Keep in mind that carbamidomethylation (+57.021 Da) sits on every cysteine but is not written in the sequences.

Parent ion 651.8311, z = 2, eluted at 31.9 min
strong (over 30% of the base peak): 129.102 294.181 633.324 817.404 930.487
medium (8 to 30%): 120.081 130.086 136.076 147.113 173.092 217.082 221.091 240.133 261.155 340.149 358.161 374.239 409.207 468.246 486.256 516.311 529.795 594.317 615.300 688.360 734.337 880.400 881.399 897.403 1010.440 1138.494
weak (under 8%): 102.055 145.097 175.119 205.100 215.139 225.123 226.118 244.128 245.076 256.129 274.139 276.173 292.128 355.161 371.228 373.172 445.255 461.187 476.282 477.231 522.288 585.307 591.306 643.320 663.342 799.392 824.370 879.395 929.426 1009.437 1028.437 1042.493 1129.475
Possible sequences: {"DEKLEGDAALNK": 0.99}
Modified residues: none
Elemental formula: C54H91N15O22
Precursor mass error: +1.0 ppm
Matched intensity: 52%
Bond coverage: 9 of 11
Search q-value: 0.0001
Protein match: Uncharacterized protein (AXG93_3017s1510, A0A176WGM4)
Residues: 311-322
Neutral mass: 1301.648 Da
Order not shown by the fragments: G6-D7
Matched peaks: 102.055 (immonium E); 129.102 (y1-18); 130.086 (y1-17); 147.113 (y1); 217.082 (a2); 244.128 (y2-17); 245.076 (b2); 261.155 (y2); 355.161 (b3-18); 371.228 (internal EKL); 373.172 (b3); 374.239 (y3); 409.207 (y8^2+); 468.246 (b4-18); 486.256 (b4); 516.311 (y5); 529.795 (y10^2+); 585.307 (y11-18^2+); 594.317 (y11^2+); 615.300 (b5); 643.320 (p-17^2+); 688.360 (y7); 799.392 (y8-18); 817.404 (y8); 929.426 (b9); 930.487 (y9)
Probable second peptide in the scan: YGAEGCADVTTR (2+, m/z 650.28): 175.119 (y1); 221.091 (b2); 292.128 (b3); 476.282 (y4); 591.306 (y5); 879.395 (y8)

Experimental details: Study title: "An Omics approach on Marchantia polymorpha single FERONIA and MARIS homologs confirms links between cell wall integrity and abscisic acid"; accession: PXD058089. This sample is of Marchantia polymorpha origin. Sample details: run type: fraction series; material: thallus with rhizoids; pooled conditions: Tak-1, Tak-2, Mpfer-1, Mpmri-1; extract: strong cation exchange fractionation; fraction: SCX fraction 5. The proteins were cleaved with trypsin. Instrument = Q Exactive Plus; fragmentation = HCD.